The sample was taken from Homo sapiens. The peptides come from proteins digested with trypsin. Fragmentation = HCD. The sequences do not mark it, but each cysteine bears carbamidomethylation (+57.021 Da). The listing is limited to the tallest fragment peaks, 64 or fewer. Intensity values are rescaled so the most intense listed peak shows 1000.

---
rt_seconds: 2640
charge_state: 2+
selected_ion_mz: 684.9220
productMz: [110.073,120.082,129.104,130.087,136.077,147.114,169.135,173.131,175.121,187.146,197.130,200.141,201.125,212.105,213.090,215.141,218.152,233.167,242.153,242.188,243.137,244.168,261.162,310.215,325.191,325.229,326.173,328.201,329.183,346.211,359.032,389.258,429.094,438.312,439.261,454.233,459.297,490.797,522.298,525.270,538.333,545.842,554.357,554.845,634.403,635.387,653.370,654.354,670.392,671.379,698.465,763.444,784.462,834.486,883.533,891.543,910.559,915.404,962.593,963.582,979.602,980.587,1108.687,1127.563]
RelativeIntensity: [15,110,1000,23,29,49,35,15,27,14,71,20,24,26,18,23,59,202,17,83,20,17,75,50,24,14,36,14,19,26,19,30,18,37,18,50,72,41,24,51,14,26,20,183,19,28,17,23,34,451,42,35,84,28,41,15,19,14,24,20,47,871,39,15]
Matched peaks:
- 120.082: F immonium
- 129.104: y1-H2O
- 130.087: y1-NH3
- 147.114: y1
- 169.135: internal-PV-CO
- 197.130: internal-PV
- 200.141: y2-H2O
- 201.125: y2-NH3
- 213.090: internal-PN[Deamidated]
- 218.152: y2
- 233.167: a2
- 242.153: internal-IQ
- 242.188: internal-LK
- 261.162: b2
- 310.215: internal-PVI
- 325.229: internal-KPV
- 326.173: internal-IPN[Deamidated]
- 328.201: y3-H2O
- 329.183: y3-NH3
- 346.211: y3
- 389.258: b3
- 438.312: internal-LKPV
- 439.261: internal-IPN[Deamidated]I
- 454.233: internal-PN[Deamidated]IQ
- 459.297: y4
- 490.797: y9++
- 522.298: internal-PVIPN[Deamidated]
- 525.270: internal-PN[Deamidated]IQA
- 554.845: y10++
- 635.387: internal-PVIPN[Deamidated]I
- 654.354: y6-NH3
- 671.379: y6
- 698.465: b6
- 784.462: y7
- 883.533: y8
- 980.587: y9
- 1108.687: y10
Potential peptides:
  FLKPVIPN[Deamidated]IQAK (firm)
Calculated mass: 1367.8177 Da
Matched intensity: 87%
Cleavages seen: 9 of 11
Measured neutral mass: 1367.829 Da
Residues whose order the peaks leave open: F1-L2, P7-N8